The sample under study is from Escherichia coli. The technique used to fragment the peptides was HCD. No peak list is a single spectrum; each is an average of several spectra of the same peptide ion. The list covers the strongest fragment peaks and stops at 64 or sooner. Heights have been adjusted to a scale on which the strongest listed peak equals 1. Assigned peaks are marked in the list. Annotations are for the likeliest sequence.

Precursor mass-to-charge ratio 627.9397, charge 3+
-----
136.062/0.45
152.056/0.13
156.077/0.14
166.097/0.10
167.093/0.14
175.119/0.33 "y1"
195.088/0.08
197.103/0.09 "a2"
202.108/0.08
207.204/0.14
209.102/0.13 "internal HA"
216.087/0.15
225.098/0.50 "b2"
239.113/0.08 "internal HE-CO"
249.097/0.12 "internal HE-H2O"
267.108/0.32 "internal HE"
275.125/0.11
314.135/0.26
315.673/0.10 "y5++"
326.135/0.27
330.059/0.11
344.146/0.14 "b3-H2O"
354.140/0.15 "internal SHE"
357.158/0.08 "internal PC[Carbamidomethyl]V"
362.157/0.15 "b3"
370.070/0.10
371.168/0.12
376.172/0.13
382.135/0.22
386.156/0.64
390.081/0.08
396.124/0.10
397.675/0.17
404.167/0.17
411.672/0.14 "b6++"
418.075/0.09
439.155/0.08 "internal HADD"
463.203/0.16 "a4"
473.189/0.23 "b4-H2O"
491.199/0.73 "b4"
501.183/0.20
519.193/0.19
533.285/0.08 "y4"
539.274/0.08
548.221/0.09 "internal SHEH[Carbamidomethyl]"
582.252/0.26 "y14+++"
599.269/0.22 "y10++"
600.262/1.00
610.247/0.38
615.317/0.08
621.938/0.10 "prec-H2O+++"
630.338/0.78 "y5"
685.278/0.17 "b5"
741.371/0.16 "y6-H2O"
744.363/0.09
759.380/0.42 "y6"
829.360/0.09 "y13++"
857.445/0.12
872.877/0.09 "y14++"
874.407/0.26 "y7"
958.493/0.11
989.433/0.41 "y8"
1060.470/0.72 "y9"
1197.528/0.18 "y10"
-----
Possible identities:
#1 HSHEH[Carbamidomethyl]HADDEPC[Carbamidomethyl]VVR [0.80]
#2 HSHE[Carbamidomethyl]HHADDEPC[Carbamidomethyl]VVR [0.15]
The fragments leave the site open.
Source protein: Glutamate--tRNA ligase (gltX, P04805); Residues: 127-141; Species: Escherichia coli